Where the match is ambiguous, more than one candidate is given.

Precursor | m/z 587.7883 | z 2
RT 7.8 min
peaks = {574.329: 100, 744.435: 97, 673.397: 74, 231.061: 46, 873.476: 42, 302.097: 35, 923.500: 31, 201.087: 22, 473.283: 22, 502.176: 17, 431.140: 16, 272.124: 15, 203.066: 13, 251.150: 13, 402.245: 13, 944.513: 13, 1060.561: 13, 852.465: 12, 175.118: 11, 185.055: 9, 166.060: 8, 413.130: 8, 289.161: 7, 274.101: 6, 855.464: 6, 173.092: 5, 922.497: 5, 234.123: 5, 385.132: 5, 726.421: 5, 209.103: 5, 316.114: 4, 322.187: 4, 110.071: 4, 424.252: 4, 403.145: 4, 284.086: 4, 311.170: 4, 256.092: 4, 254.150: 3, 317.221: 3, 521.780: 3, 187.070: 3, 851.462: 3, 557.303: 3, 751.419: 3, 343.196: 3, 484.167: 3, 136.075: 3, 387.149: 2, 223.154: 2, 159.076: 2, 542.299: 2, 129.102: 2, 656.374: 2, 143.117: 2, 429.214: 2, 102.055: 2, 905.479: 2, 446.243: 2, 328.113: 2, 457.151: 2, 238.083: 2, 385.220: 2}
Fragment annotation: [(175.118, "y1+ +R"), (289.161, "y2+ +N"), (402.245, "y3+ +L"), (473.283, "y4+ +A"), (574.329, "y5+ +T"), (673.397, "y6+ +V"), (744.435, "y7+ +A"), (873.476, "y8+ +E"), (944.513, "y9+ +A"), (231.061, "b2+ +DD"), (302.097, "b3+ +A"), (431.140, "b4+ +E"), (502.176, "b5+ +A"), (385.220, "y3-NH3+"), (557.303, "y5-NH3+"), (656.374, "y6-NH3+"), (726.421, "y7-H2O+"), (855.464, "y8-H2O+"), (284.086, "b3-H2O+"), (413.130, "b4-H2O+"), (484.167, "b5-H2O+"), (203.066, "a2+"), (274.101, "a3+"), (403.145, "a4+"), (159.076, "internal-DA-CO"), (173.092, "internal-TA"), (187.070, "internal-DA"), (201.087, "internal-AE"), (272.124, "internal-AEA"), (316.114, "internal-DAE"), (343.196, "internal-AVTA"), (387.149, "internal-DAEA"), (102.055, "immonium E")]
Hits:
1. DDAEAVTALNR, probability 0.99
PTMs: none; Molecular formula: C47H79N15O20; Monoisotopic mass: 1173.5626 Da; Cleavages seen: 9 of 10; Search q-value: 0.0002; Residues the ladder does not order: none

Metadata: Enzyme: trypsin. MS instrument: Orbitrap Fusion Lumos.